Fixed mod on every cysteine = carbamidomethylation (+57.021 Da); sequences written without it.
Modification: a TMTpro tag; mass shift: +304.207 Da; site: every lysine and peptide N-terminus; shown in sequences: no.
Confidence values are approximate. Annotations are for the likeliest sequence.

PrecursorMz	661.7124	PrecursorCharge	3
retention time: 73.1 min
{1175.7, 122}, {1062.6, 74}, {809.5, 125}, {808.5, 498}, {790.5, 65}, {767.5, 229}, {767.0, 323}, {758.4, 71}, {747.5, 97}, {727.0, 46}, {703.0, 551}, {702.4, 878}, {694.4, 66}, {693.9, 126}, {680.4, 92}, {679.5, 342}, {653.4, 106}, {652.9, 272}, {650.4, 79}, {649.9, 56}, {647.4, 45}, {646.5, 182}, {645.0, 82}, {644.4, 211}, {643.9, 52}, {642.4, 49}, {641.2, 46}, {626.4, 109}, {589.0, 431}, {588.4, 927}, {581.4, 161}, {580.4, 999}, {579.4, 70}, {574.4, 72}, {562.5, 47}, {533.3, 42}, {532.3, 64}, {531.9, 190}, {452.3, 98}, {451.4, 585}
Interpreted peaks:
- 451.4: y1+
- 589.0: y7++
- 702.4: y9++
- 580.4: b3+
- 1062.6: b7+
- 531.9: b7++
- 767.0: b11++
- 562.5: b3-H2O+
- 790.5: b5-NH3+
- 652.9: y8++ or b9++
- 679.5: y3+ or b4+
- 452.3: y1+ isotope
- 581.4: b3+ isotope
Proposed peptide: AGM[+15.9949]VQRVQNEVK
Certainty: leaning, 70%
Alternatives: none of these - doubtful, 30%
Measured neutral mass: 1982.115 Da

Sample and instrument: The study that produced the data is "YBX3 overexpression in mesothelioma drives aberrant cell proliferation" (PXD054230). Sample: Homo sapiens. The protein sample was treated with trypsin for digestion. Setup: Orbitrap Fusion Lumos, CID. Fragment masses are of low resolution, good to about 0.5 m/z.